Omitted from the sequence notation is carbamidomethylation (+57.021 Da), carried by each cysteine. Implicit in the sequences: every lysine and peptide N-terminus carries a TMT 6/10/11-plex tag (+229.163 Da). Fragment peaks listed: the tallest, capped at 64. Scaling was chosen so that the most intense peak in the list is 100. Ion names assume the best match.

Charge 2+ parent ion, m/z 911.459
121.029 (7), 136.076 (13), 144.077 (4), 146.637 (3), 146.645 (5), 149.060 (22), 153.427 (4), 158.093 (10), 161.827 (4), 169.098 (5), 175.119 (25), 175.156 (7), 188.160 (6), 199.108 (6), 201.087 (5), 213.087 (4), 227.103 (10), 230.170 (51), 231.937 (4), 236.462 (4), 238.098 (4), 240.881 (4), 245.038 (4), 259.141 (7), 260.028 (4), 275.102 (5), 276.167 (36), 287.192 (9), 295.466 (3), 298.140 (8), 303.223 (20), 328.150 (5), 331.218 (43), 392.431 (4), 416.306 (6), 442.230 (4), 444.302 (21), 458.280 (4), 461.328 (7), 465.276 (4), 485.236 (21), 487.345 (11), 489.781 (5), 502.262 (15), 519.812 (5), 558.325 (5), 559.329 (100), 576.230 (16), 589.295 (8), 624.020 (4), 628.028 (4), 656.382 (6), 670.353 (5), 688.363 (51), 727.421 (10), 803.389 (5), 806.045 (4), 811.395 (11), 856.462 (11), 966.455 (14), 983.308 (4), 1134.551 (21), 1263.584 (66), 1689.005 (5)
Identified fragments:
  559.33 b3
  1263.58 y11
  688.36 y6
  230.17 tag ion
  331.22 b1
  276.17 y2
  175.12 y1
  444.30 b2
  1134.55 b8
  485.24 y4-NH3
  303.22 a1
  576.23 int(PAEYD)
  502.26 y4
  966.46 y8
  136.08 immonium Y
  856.46 b6
  158.09 y1-NH3
  227.10 int(PE)
  727.42 b5
  298.14 int(PAE)
  589.30 y5
  259.14 y2-NH3
  199.11 int(PE-CO)
  656.38 b4
  416.31 a2
  169.10 int(PA)
  328.15 int(PET)
  670.35 y6-H2O
  803.39 y7
  201.09 int(AE)
  213.09 int(DP)
Candidate: TLDPAEYDVSPETR
Probability correct: 0.99
Modifications: only the fixed ones
Monoisotopic mass: 1820.8995 Da
Intensity explained: 77%
Bond coverage: 12 of 13
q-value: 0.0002
Protein match: NADH dehydrogenase [ubiquinone] 1 beta subcomplex subunit 4 (Ndufb4, Q9CQC7)
Residues: 17-30
Protein's organism: Mus musculus
Residues whose order the peaks leave open: P11-E12

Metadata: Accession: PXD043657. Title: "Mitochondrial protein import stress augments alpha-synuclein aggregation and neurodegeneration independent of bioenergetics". The sample was prepared from Mus musculus. The sample: material: spinal cord, Triton X-100 insoluble fraction; extract: 0.5% Triton X-100 insoluble fraction. The proteins were cleaved with trypsin. Data were collected on Orbitrap Fusion Lumos.